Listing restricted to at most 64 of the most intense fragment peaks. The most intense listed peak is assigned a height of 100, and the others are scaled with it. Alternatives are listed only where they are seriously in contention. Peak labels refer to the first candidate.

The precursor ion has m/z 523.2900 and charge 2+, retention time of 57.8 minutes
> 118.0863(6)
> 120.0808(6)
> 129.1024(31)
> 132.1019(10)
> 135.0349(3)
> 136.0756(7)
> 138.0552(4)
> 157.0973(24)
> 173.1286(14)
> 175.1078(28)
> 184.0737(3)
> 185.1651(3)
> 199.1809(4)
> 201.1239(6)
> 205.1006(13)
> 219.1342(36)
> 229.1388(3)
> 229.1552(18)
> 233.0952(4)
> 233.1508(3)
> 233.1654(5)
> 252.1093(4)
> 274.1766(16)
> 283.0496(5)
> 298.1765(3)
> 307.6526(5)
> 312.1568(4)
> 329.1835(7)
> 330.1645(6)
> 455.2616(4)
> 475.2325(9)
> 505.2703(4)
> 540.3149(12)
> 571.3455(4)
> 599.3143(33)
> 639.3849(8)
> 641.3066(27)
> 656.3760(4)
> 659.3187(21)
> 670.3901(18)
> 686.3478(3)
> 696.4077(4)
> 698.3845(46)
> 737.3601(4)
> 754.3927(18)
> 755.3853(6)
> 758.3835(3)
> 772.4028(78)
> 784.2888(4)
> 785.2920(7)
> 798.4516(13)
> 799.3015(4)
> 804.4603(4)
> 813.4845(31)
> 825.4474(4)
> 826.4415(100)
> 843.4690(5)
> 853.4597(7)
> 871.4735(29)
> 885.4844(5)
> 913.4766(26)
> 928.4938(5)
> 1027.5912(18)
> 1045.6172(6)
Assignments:
mz,ion
118.09,y1
157.10,y2-H2O
175.11,y2
205.10,a2
233.10,b2
274.18,y3
298.18,int. PSI
330.16,b6(2+)
475.23,b4
571.35,y6
641.31,b6-H2O
659.32,b6
754.39,b7-H2O
772.40,b7
813.48,y8
853.46,b8-H2O
871.47,b8
928.49,b9
Possible sequences:
- TMKNPSIVGV: confident
Modified residues: none; Formula: C45H80N12O14S; Monoisotopic mass: 1044.5638 Da; Precursor mass error: +1.6 ppm; Cleavages seen: 6 of 9; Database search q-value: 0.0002; Source protein: Ragulator complex protein LAMTOR5 (LAMTOR5, O43504); Taxon: Homo sapiens; Measured neutral mass: 1044.565 Da; Order not fixed by the main ion series: T1-M2, K3-N4, P5-S6

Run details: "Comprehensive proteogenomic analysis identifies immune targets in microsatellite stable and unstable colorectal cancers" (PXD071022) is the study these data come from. Sample: Homo sapiens. Sample conditions: material: primary tumor tissue (colon); clinical group: colorectal adenocarcinoma; extract: HLA class I peptides (W6/32 immunoprecipitation). Peptides analyzed as is, no protease digest. The instrument used was Orbitrap Ascend.